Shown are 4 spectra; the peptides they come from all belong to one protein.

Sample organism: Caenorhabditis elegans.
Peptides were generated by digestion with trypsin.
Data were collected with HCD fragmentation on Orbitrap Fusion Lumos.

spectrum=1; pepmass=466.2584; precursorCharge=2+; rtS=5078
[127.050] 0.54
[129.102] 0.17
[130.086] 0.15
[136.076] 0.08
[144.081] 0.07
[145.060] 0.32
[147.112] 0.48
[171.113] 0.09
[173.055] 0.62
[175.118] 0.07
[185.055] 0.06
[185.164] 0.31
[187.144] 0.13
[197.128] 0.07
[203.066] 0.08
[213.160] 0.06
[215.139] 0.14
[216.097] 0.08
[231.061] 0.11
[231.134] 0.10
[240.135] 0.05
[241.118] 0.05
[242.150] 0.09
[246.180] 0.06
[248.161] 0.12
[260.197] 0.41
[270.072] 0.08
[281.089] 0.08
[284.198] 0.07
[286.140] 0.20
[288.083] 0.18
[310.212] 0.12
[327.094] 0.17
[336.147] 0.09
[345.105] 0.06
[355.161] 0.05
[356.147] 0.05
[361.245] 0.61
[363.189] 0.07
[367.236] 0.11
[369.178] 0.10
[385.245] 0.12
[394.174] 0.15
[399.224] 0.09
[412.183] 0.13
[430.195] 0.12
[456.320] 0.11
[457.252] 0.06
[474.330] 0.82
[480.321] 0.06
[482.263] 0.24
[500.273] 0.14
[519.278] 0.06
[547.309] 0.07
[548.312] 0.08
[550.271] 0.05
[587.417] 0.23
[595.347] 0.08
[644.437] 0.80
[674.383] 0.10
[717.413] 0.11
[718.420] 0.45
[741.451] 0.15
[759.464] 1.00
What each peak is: 759.464 (y7) | 474.330 (y4) | 644.437 (y6) | 173.055 (b2) | 361.245 (y3) | 147.112 (y1) | 260.197 (y2) | 145.060 (a2) | 587.417 (y5) | 286.140 (int. DGL) | 288.083 (b3) | 327.094 (b4-H2O) | 129.102 (y1-H2O) | 130.086 (y1-NH3) | 741.451 (y7-H2O) | 215.139 (int. LT) | 187.144 (int. LT-CO) | 385.245 (int. GLLT) | 456.320 (y4-H2O) | 231.061 (int. DD) | 399.224 (int. DGLL) | 171.113 (int. GL) | 270.072 (b3-H2O) | 203.066 (int. DD-CO) | 197.128 (int. LT-H2O) | 284.198 (int. GLL) | 457.252 (precursor-H2O^2+) | 345.105 (b4)
Candidate sequences: {"GDDGLLTIK": "99%"}

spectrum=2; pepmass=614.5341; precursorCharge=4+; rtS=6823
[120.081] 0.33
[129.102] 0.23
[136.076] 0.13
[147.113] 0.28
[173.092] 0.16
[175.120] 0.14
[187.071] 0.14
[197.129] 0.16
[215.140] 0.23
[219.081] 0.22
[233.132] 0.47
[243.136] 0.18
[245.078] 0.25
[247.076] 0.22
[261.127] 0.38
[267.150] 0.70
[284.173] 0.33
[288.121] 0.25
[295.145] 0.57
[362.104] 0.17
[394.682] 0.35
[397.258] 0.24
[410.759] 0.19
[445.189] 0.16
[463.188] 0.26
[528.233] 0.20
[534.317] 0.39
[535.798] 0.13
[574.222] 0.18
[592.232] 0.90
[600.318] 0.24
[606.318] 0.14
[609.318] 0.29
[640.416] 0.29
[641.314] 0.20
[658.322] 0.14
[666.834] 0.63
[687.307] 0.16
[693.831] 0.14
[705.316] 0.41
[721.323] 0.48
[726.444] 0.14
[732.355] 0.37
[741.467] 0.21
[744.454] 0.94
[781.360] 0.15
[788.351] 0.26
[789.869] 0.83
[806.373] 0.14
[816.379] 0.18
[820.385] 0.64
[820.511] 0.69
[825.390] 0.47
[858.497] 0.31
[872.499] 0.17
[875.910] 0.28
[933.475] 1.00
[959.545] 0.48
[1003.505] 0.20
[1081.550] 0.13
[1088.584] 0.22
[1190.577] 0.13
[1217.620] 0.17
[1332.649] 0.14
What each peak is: 744.454 (y6) | 592.232 (b5) | 789.869 (y13^2+) | 666.834 (y11^2+) | 959.545 (y8) | 233.132 (a2) | 825.390 (y14^2+) | 705.316 (b6) | 534.317 (y4) | 261.127 (b2) | 732.355 (y12^2+) | 284.173 (y2) | 858.497 (y7) | 609.318 (y10^2+) | 875.910 (y15^2+) | 147.113 (y1) | 788.351 (b7-H2O) | 463.188 (b4) | 245.078 (int. DE) | 288.121 (int. TAD) | 397.258 (y3) | 600.318 (y10-H2O^2+) | 129.102 (y1-H2O) | 215.140 (int. LT) | 1088.584 (y9) | 219.081 (int. DM-CO) | 247.076 (int. DM) | 528.233 (b5-CH4SO) | 641.314 (b6-CH4SO) | 816.379 (y14-H2O^2+) | 243.136 (int. EL) | 574.222 (b5-H2O) | 362.104 (int. DMD) | 1217.620 (y10) | 687.307 (b6-H2O) | 173.092 (int. TA) | 197.129 (b2-CH4SO) | 781.360 (y13-NH3^2+) | 1332.649 (y11) | 187.071 (int. AD) | 658.322 (y11-NH3^2+) | 535.798 (y9-H2O^2+)
Candidate sequences: {"M(ox)LSDELTADMDEETNPLHLHK": "99%"}

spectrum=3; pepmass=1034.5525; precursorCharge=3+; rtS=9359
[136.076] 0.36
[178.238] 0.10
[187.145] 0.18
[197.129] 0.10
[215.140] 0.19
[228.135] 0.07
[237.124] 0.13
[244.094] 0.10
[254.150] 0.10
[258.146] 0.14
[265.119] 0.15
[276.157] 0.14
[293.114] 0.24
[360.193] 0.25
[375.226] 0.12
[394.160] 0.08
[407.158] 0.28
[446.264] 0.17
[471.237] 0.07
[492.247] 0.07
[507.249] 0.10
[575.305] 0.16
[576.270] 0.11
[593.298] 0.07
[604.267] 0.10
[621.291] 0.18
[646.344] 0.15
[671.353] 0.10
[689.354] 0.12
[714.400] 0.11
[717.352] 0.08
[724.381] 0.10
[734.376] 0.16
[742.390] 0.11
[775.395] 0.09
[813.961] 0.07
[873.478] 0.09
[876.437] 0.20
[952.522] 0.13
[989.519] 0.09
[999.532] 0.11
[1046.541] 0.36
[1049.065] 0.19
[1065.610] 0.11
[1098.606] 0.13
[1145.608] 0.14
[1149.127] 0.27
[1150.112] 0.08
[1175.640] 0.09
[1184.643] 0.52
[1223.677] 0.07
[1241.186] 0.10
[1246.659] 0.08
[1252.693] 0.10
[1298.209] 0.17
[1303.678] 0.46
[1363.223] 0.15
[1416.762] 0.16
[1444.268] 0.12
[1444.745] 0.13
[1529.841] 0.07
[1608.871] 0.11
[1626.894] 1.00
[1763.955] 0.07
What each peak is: 1626.894 (y16) | 1184.643 (y23^2+) | 1303.678 (y13) | 1046.541 (y10) | 136.076 (Imm-Y) | 407.158 (int. YEN) | 1149.127 (y22^2+) | 360.193 (b3-H2O) | 293.114 (int. YE) | 876.437 (y8) | 1049.065 (y20^2+) | 215.140 (b2) | 621.291 (b5) | 187.145 (a2) | 446.264 (y4) | 1298.209 (y25^2+) | 734.376 (b6) | 1416.762 (y14) | 575.305 (y5) | 265.119 (int. TY) | 646.344 (y6) | 258.146 (y2-H2O) | 1145.608 (y11) | 276.157 (y2) | 237.124 (int. TY-CO) | 1098.606 (y21^2+) | 375.226 (y3) | 1444.268 (y27^2+) | 999.532 (y19^2+) | 197.129 (b2-H2O) | 604.267 (b5-NH3) | 1241.186 (y24^2+) | 507.249 (b4) | 244.094 (int. EN) | 873.478 (y17-H2O^2+) | 775.395 (y7) | 989.519 (y9) | 1175.640 (y23-H2O^2+) | 394.160 (int. TYE) | 1246.659 (y12) | 717.352 (b6-NH3) | 228.135 (int. NI) | 471.237 (int. VFSH) | 813.961 (y16^2+) | 593.298 (a5) | 1529.841 (y15) | 1763.955 (y17)
Candidate sequences: {"LTYENIATVVFSHPLIGTVGLTEAEAVEK": "99%"}

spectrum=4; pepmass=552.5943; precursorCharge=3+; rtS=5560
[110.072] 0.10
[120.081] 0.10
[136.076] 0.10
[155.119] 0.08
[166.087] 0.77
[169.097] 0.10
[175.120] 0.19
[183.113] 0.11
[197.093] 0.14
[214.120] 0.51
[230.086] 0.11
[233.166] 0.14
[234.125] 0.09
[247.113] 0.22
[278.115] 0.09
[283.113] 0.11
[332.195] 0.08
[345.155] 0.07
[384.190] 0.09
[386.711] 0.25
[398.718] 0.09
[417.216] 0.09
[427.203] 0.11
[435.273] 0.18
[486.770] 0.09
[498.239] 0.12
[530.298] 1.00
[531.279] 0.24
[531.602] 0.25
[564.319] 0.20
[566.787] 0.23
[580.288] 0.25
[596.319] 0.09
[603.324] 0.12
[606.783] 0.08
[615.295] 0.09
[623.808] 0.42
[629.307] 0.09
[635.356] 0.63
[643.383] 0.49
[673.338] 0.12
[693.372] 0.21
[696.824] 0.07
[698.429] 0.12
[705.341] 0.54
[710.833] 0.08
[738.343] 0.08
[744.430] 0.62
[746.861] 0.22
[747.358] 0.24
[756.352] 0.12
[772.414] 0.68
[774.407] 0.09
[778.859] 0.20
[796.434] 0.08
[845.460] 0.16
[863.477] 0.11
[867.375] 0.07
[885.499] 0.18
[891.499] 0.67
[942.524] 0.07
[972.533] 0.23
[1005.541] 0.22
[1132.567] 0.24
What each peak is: 772.414 (y6) | 635.356 (y5) | 705.341 (y11^2+) | 623.808 (y10^2+) | 386.711 (y6^2+) | 1132.567 (y9) | 747.358 (y12-CH4SO^2+ 13C) | 972.533 (y8) | 566.787 (y9^2+) | 746.861 (y12-CH4SO^2+) | 247.113 (b2) | 778.859 (y12^2+) | 564.319 (y4) | 175.120 (y1) | 885.499 (y7) | 435.273 (y3) | 183.113 (b2-CH4SO) | 110.072 (Imm-H) | 136.076 (Imm-Y) | 120.081 (Imm-F) | 615.295 (y10-NH3^2+) | 486.770 (y8^2+) | 696.824 (y11-NH3^2+)
Candidate sequences: {"VM(ox)YNC(cam)SLHAEFIR": "99%"}
Probable second peptide in the scan: VNFTLPTGQK [z=2] - 214.120 (b2) | 332.195 (y3) | 530.298 (y5) | 643.383 (y6) | 744.430 (y7) | 891.499 (y8) | 1005.541 (y9)

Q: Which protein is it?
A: Glutathione reductase, mitochondrial (gsr-1, Q93379).

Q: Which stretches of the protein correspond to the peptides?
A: VMYNCSLHAEFIR (68-80), MLSDELTADMDEETNPLHLHK (224-244), GDDGLLTIK (254-262), LTYENIATVVFSHPLIGTVGLTEAEAVEK (351-379).

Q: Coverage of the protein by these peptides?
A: That is 72 of 473 residues, so 15%.